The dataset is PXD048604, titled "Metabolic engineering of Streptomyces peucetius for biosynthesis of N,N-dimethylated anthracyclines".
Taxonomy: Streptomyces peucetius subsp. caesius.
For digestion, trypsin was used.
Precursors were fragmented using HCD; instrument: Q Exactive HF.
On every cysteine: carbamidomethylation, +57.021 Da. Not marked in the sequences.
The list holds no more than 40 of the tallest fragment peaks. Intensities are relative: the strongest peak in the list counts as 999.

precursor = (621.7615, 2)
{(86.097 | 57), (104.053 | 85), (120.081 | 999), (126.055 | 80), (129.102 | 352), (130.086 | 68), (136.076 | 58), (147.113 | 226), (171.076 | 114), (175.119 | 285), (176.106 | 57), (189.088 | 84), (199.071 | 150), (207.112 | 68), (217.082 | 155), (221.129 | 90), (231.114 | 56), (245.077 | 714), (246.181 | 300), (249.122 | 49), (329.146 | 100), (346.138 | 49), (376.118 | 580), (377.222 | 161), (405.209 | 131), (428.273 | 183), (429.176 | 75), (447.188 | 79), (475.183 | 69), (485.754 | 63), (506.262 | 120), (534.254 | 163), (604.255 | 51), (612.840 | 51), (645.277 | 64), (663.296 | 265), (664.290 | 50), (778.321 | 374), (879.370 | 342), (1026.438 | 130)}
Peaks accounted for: {"y1 +R": 175.119, "y3 +TE": 405.209, "y4 +E": 534.254, "y5 +E": 663.296, "y6 +D": 778.321, "y7 +T": 879.370, "y8 +F": 1026.438, "b2 +ES": 217.082, "y5-H2O": 645.277, "b2-H2O": 199.071, "b3-H2O": 346.138, "b4-H2O": 447.188, "a2": 189.088, "int FT-CO": 221.129, "int FT-H2O": 231.114, "int DE": 245.077, "int FT": 249.122, "imm. F": 120.081}
Candidates, best first: {"ESFTDEETER": 0.99}
Intensity explained: 58%
Bond coverage: 7 of 9
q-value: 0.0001
Precursor neutral mass: 1241.508 Da
Stretches of unproven order: E1-S2, T8-E9